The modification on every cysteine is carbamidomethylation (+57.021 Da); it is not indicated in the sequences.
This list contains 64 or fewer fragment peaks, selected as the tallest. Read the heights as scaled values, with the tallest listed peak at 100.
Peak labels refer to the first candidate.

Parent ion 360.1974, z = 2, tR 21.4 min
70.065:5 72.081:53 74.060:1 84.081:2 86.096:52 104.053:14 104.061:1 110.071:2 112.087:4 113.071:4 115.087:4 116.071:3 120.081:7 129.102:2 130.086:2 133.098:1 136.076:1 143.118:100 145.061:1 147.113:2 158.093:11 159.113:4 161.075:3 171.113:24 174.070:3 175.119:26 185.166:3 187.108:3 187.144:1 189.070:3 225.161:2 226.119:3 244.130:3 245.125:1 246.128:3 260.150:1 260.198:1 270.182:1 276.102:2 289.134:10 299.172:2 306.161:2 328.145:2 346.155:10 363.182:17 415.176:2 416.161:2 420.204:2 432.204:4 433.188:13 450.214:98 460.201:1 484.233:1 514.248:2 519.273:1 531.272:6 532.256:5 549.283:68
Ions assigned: y1 +R at 175.119; y2 +M at 306.161; y3 +G at 363.182; y4 +S at 450.214; y5 +V at 549.283; b2 +GL at 171.113; b3 +V at 270.182; y1-NH3 at 158.093; y2-NH3 at 289.134; y3-NH3 at 346.155; y4-H2O at 432.204; y4-NH3 at 433.188; y5-H2O at 531.272; y5-NH3 at 532.256; a2 at 143.118; int SG at 145.061; int VS-CO at 159.113; int GM-CO at 161.075; int VS at 187.108; int GM at 189.070; int VSG-H2O at 226.119; int VSG at 244.130; int SGM at 276.102; Imm-V at 72.081; Imm-L/I at 86.096; Imm-M at 104.053; Imm-R-NH3 at 112.087
Proposed peptide: GLVSGMR
Confidence in the match: almost certain
Mods: none
Monoisotopic mass: 718.3796 Da
Matched intensity: 89%
Bonds covered: 5 of 6
Protein's organism: Toxoplasma gondii
Precursor neutral mass: 718.380 Da
Order taken from the database: G1-L2

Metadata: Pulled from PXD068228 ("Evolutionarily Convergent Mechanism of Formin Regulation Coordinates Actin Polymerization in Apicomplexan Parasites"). The sample analysed here came from Toxoplasma gondii ME49. Conditions of this sample: strain: ME49; extract: in-gel tryptic digest. Cleavage enzyme: trypsin. The peptides were measured on Orbitrap Eclipse.